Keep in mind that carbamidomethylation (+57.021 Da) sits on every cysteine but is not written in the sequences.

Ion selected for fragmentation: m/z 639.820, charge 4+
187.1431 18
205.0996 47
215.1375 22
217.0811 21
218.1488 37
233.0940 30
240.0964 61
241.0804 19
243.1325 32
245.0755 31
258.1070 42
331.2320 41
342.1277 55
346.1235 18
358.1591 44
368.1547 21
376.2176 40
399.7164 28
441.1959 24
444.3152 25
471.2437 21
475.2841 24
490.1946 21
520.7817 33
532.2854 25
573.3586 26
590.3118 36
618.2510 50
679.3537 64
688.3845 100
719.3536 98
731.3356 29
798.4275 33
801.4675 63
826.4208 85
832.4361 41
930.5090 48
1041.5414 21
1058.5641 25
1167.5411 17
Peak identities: 376.22 y3; 475.28 y4; 590.31 y5; 719.35 y6; 832.44 y7; 532.29 b4; 679.35 b5; 826.42 b6; 1167.54 b9; 798.43 a6; 342.13 int(PED); 346.12 int(SEE); 358.16 int(IED); 441.20 int(PEDV); 471.24 int(LIED)
Putative peptide: FRVEFFPEDVSEELIEDVTQK (confidence 90%)
Monoisotopic mass: 2555.2431 Da; Intensity explained: 41%; Cleavages seen: 9 of 20; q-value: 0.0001; Observed mass: 2555.251 Da; Residues whose order the peaks leave open: F1-E4, P7-D9, V10-L14, T19-K21
Looks chimeric with: TMEQQLEQEIDEILAK (3+), giving 218.15 y2; 233.09 b2; 331.23 y3; 444.32 y4; 490.19 b4; 573.36 y5; 618.25 b5; 688.38 y6; 731.34 b6; 801.47 y7; 930.51 y8; 1058.56 y9

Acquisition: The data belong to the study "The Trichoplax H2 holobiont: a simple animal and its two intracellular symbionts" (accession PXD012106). Sample species: Trichoplax sp. H2. Conditions of this sample: material: whole animals. Cleaved with trypsin. Spectra from Q Exactive, fragmentation method HCD.